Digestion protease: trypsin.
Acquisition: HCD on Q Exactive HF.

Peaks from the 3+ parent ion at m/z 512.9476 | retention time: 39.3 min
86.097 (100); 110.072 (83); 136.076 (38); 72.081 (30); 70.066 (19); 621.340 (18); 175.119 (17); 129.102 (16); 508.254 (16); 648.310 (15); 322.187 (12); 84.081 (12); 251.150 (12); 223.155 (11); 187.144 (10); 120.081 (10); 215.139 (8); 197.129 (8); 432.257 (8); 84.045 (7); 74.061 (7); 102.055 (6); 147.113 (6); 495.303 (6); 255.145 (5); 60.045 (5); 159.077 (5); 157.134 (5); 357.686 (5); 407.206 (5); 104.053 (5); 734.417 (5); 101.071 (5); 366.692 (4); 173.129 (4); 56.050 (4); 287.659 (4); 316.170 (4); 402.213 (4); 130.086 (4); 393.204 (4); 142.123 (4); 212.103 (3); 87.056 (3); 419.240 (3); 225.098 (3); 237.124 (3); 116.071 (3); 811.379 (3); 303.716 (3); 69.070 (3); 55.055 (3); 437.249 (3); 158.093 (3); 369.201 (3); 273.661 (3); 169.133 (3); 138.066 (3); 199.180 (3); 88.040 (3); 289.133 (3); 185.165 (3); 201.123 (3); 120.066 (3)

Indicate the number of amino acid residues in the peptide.
It has 14 residues.

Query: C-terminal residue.
R (arginine).

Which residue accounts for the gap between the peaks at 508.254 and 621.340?
Here the gap is 113.086, a match for leucine or isoleucine (L/I) with its residue mass of 113.084.

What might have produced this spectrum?
HLVSHGTAIITTMR
Posterior probability: 0.99
Other candidates: none

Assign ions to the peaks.
175.119 [y1] | 407.206 [y3] | 508.254 [y4] | 621.340 [y5] | 734.417 [y6] | 251.150 [b2] | 437.249 [b4] | 287.659 [b5++] | 316.170 [b6++] | 366.692 [b7++] | 402.213 [b8++] | 158.093 [y1-NH3] | 289.133 [y2-NH3] | 419.240 [b4-H2O] | 357.686 [b7-H2O++] | 393.204 [b8-H2O++] | 223.155 [a2] | 159.077 [int GT] | 187.144 [int IT-CO] | 197.129 [int IT-H2O] | 215.139 [int IT] | 225.098 [int SH] | 60.045 [S immonium] | 72.081 [V immonium] | 74.061 [T immonium] | 86.097 [L/I immonium] | 104.053 [M immonium] | 110.072 [H immonium]

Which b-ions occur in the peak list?
b2, b4, b5, b6, b7 and b8.

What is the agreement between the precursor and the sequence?
Using the theoretical m/z of 512.9487, one obtains an error of -2.1 ppm.

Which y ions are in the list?
y1, y3, y4, y5 and y6.